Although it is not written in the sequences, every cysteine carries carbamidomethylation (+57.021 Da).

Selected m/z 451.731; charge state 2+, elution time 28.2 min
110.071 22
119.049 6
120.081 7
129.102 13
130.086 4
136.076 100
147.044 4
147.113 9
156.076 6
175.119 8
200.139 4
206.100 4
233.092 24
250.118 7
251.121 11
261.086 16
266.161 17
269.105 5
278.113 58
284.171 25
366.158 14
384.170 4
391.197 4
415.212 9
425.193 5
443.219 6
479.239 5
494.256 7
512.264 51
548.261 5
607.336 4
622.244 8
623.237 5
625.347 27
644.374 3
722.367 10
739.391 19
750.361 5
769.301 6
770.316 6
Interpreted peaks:
mz,ion
147.113,y(1) +K
284.171,y(2) +H
415.212,y(3) +M
512.264,y(4) +P
625.347,y(5) +L
739.391,y(6) +N
278.113,b(2) +YN
391.197,b(3) +L
129.102,y(1)-H2O
130.086,y(1)-NH3
266.161,y(2)-H2O
494.256,y(4)-H2O
722.367,y(6)-NH3
261.086,b(2)-NH3
250.118,a(2)
443.219,precursor-NH3++
269.105,int MH
366.158,int PMH
479.239,int LPMH
110.071,imm. H
136.076,imm. Y
Best candidate: YNLPMHK (confidence 0.99)
Modifications: none | Chemical formula: C41H63N11O10S | Share of listed intensity explained: 77% | Bonds covered: 6 of 6 | Species: Homo sapiens | Measured neutral mass: 901.447 Da

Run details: Sample organism: Homo sapiens. Fragmentation | HCD.